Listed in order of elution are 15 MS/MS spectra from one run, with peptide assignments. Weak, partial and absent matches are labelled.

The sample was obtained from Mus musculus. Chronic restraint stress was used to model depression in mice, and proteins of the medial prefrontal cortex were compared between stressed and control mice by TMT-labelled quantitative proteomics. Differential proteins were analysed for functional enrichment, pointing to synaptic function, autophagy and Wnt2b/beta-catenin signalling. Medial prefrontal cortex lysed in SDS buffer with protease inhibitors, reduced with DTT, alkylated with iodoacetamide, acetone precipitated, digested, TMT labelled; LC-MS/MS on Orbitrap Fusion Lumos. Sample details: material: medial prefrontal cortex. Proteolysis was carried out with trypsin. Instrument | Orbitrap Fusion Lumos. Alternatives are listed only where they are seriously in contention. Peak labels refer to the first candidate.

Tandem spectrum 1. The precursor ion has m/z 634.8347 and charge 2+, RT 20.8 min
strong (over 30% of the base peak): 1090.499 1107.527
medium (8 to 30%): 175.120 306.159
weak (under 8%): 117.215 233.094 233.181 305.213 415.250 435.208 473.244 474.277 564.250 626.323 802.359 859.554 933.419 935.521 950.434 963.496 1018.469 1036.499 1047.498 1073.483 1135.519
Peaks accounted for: -
Likeliest peptide: none found

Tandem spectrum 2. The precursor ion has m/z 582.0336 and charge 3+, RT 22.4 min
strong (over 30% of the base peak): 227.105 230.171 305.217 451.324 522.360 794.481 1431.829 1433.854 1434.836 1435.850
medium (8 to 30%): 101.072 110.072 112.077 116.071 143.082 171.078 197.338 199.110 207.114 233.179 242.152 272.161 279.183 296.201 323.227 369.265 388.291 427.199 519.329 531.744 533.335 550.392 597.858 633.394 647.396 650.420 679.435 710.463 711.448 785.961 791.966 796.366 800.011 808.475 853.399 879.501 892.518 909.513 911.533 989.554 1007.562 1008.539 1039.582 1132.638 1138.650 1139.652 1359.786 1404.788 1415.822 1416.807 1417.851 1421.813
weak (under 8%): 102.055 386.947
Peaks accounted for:
mz,ion
451.32,y1
305.22,cleaved tag
597.86,b5(2+)
550.39,y2
679.44,y3
808.48,y4
101.07,Q immonium
533.34,b4(2+)
369.27,b1(2+)
989.55,y6-H2O
647.40,b6(2+)
102.06,E immonium
Likeliest peptide: [TMTpro]-K[TMTpro]QAEEVK[TMTpro]
P(correct): 95%

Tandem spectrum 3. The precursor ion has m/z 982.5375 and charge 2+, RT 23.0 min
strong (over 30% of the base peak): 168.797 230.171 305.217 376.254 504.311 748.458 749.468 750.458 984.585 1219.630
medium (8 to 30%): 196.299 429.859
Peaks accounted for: -
Likeliest peptide: none found

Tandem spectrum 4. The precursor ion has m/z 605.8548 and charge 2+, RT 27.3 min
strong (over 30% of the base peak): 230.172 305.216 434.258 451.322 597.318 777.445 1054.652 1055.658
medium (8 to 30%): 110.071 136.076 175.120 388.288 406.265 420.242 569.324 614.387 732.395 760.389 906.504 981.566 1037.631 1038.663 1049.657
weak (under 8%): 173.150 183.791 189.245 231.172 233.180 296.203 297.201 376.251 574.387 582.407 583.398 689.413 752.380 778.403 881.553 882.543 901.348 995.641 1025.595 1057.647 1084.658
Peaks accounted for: -
Likeliest peptide: unassigned

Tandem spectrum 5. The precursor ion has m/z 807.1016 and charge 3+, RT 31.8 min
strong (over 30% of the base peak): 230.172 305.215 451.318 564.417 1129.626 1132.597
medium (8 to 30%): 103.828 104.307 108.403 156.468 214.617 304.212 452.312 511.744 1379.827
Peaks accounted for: -
Likeliest peptide: unassigned

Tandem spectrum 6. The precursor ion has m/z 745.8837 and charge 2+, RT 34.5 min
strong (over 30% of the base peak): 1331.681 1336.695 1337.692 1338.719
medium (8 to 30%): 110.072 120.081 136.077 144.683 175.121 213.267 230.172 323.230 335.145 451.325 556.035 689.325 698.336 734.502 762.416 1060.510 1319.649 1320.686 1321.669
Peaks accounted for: -
Likeliest peptide: unassigned

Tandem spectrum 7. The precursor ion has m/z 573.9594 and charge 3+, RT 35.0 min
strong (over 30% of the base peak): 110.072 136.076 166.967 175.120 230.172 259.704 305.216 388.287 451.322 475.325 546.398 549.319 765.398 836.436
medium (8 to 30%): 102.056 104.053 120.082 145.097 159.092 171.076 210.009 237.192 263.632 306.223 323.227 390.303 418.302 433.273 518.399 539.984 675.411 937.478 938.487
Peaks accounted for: -
Likeliest peptide: unassigned

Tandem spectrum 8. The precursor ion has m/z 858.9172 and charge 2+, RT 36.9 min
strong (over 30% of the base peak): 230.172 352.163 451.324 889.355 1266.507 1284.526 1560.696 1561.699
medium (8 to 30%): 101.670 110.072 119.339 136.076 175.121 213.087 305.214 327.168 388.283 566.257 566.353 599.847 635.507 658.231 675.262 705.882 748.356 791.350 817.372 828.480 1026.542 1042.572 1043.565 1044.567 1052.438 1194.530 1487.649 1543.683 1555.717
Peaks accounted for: -
Likeliest peptide: no reliable match

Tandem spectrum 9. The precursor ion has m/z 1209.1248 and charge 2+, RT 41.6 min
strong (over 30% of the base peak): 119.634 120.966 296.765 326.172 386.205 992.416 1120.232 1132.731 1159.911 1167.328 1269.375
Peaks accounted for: -
Likeliest peptide: unidentified

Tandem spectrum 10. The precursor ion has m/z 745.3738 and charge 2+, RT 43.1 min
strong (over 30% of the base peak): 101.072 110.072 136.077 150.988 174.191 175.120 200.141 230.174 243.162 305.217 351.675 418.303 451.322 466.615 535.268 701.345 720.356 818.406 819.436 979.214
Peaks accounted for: -
Likeliest peptide: no confident match

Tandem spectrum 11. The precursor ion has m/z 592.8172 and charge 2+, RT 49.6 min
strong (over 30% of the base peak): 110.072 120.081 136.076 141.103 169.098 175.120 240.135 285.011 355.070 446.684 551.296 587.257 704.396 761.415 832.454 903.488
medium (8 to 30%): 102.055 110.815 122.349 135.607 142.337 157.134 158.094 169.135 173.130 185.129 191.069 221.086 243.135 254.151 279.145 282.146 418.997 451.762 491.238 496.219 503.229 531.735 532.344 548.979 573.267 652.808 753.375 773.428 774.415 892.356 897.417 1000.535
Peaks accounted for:
mz,ion
832.45,y7
903.49,y8
120.08,F immonium
761.42,y6
175.12,y1
704.40,y5
240.14,int(APA)
282.15,b3
1000.54,y9
491.24,y3-NH3
254.15,a3
158.09,y1-NH3
Likeliest peptide: [Acetyl]-AAPAAGPVFWR
P(correct): 90%

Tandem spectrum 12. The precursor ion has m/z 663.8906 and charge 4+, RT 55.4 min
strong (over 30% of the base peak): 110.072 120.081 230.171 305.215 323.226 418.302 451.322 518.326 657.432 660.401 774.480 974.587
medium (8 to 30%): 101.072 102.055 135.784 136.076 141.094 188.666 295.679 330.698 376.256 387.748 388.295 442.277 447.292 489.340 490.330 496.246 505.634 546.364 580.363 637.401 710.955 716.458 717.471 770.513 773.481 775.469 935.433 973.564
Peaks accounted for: -
Likeliest peptide: none found

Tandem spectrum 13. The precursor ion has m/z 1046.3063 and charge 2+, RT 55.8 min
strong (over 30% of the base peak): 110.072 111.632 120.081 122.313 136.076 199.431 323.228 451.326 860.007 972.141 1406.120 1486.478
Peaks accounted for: -
Likeliest peptide: no peptide assigned

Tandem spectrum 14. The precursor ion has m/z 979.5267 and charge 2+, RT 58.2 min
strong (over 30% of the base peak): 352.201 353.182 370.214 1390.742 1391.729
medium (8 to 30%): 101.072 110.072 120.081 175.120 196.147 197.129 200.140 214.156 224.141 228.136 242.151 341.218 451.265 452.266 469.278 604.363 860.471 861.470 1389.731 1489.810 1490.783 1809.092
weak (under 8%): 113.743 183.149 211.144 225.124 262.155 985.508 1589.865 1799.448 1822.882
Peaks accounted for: -
Likeliest peptide: unknown

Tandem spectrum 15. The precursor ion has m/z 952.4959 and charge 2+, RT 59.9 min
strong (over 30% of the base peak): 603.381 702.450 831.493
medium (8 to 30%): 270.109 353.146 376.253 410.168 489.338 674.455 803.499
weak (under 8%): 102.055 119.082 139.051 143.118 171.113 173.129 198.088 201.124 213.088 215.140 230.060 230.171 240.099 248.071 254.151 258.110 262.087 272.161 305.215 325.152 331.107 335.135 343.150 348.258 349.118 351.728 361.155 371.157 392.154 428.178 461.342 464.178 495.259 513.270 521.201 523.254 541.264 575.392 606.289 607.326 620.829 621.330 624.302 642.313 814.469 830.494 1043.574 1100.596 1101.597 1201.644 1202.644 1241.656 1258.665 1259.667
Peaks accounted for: -
Likeliest peptide: unidentified